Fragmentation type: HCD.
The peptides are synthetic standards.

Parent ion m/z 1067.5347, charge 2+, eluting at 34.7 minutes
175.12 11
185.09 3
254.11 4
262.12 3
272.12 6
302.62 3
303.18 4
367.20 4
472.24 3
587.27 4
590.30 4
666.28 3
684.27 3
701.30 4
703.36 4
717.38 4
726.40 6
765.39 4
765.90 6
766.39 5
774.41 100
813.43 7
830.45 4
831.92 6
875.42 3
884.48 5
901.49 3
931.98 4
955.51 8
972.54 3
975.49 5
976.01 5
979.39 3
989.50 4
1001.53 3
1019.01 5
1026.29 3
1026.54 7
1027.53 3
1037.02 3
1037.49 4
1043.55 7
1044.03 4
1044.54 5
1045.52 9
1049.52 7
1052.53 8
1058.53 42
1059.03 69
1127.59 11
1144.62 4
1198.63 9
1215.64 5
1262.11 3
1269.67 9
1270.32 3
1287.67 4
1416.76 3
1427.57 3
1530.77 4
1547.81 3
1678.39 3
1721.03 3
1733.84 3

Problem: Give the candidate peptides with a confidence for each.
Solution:
#1 PSSLSDNFAATAAASGGGLRQR, probability 0.99

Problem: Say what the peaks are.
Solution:
175.12	y1
303.18	y2
830.45	y8
901.49	y9
972.54	y10
1043.55	y11
1144.62	y12
1215.64	y13
717.38	y15++
1547.81	y16
774.41	y16++
831.92	y17++
875.42	y18++
931.98	y19++
975.49	y20++
1019.01	y21++
185.09	b2
272.12	b3
472.24	b5
587.27	b6
726.40	y7-NH3
813.43	y8-NH3
884.48	y9-NH3
955.51	y10-NH3
1026.54	y11-NH3
1127.59	y12-NH3
1198.63	y13-NH3
1269.67	y14-NH3
1416.76	y15-NH3
1530.77	y16-NH3
765.39	y16-H2O++
765.90	y16-NH3++
254.11	b3-H2O
367.20	b4-H2O
1058.53	precursor-H2O++
1059.03	precursor-NH3++
262.12	internal-NF

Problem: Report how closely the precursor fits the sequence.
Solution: The theoretical m/z is 1067.5354, which gives an error of -0.7 ppm.